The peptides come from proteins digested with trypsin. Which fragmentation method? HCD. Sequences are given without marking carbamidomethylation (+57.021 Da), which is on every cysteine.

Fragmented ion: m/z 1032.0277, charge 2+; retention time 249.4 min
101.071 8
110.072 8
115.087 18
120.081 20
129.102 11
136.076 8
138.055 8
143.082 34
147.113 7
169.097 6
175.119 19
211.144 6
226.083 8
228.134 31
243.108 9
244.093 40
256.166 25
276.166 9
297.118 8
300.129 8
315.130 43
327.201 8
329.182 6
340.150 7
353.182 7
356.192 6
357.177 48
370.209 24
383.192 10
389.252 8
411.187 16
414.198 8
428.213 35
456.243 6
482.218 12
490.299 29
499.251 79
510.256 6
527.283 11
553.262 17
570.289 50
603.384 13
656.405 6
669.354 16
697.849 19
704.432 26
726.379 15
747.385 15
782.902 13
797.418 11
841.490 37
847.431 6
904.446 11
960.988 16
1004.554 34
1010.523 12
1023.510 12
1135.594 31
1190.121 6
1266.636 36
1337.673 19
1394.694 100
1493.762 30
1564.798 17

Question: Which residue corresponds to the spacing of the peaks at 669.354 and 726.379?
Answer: Peak-to-peak difference 57.025; matches glycine (G), residue mass 57.021.

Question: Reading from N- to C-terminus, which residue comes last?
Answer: Arginine [R].

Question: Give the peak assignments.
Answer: 175.12 y1+ | 276.17 y2+ | 389.25 y3+ | 490.30 y4+ | 603.38 y5+ | 704.43 y6+ | 841.49 y7+ | 1004.55 y8+ | 1135.59 y9+ | 1266.64 y10+ | 1337.67 y11+ | 1394.69 y12+ | 697.85 y12++ | 1493.76 y13+ | 747.39 y13++ | 1564.80 y14+ | 782.90 y14++ | 847.43 y15++ | 904.45 y16++ | 960.99 y17++ | 143.08 b1+ | 256.17 b2+ | 370.21 b3+ | 499.25 b4+ | 570.29 b5+ | 669.35 b6+ | 726.38 b7+ | 797.42 b8+ | 353.18 b3-NH3+ | 553.26 b5-NH3+ | 115.09 a1+ | 1023.51 prec-NH3++ | 226.08 int NE-H2O | 228.13 int LN | 244.09 int NE | 297.12 int NEA-H2O | 315.13 int NEA | 357.18 int LNE | 414.20 int NEAV | 428.21 int LNEA | 110.07 imm(H) | 136.08 imm(Y)

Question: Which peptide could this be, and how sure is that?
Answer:
1. [+43.0058]-VLNEAVGAMMYHTITLTR 0.99

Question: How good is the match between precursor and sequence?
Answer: We calculate m/z 1032.0243, so the error is +3.3 ppm.

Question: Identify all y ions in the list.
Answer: y1, y2, y3, y4, y5, y6, y7, y8, y9, y10, y11, y12, y13, y14, y15, y16 and y17.

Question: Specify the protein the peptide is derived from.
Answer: C-terminal-binding protein 2 (CTBP2, P56545), residues 72 to 89.

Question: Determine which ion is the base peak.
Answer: That's y12+ at m/z 1394.694, in other words the last 12 residues (GAMMYHTITLTR), charge 1+.